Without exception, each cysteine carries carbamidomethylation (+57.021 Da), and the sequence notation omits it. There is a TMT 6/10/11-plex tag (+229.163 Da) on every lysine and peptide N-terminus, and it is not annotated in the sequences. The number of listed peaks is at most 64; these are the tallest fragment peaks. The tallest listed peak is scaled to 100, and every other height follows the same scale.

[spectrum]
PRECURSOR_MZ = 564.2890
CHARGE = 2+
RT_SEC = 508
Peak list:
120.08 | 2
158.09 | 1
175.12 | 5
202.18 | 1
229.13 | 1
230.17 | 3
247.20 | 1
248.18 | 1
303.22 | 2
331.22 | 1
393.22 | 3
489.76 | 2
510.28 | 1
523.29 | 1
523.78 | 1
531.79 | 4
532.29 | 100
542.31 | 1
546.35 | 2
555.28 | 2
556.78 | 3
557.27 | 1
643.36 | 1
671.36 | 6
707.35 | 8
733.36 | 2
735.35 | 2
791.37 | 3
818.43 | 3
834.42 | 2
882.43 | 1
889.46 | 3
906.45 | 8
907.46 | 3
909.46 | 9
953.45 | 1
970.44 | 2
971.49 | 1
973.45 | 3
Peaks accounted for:
175.12,y1
393.22,y3
331.22,b1
735.35,b4
882.43,b5
953.45,b6
158.09,y1-NH3
229.13,y2-NH3
733.36,y6-CH4SO
542.31,b3-CH4SO
671.36,b4-CH4SO
818.43,b5-CH4SO
889.46,b6-CH4SO
303.22,a1
532.29,prec-CH4SO²⁺
555.28,prec-H2O²⁺
120.08,Imm-F
230.17,cleaved tag
Peptide: TM[Oxidation]QEFAR (fairly high)
Mass error: -0.8 ppm | Explained intensity: 70% | Bonds covered: 4 of 6 | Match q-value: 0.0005 | Source protein: Subunit of the ESCRT-III complex (CHLRE_17g735400v5, A0A2K3CRC8) | Protein positions: 121-127 | Neutral mass: 1126.563 Da

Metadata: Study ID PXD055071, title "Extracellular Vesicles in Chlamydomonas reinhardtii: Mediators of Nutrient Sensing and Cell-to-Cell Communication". Sample from Chlamydomonas reinhardtii. Sample details: material: extracellular vesicles from culture medium. Digestion enzyme: trypsin. Which instrument and fragmentation? Orbitrap Fusion and HCD.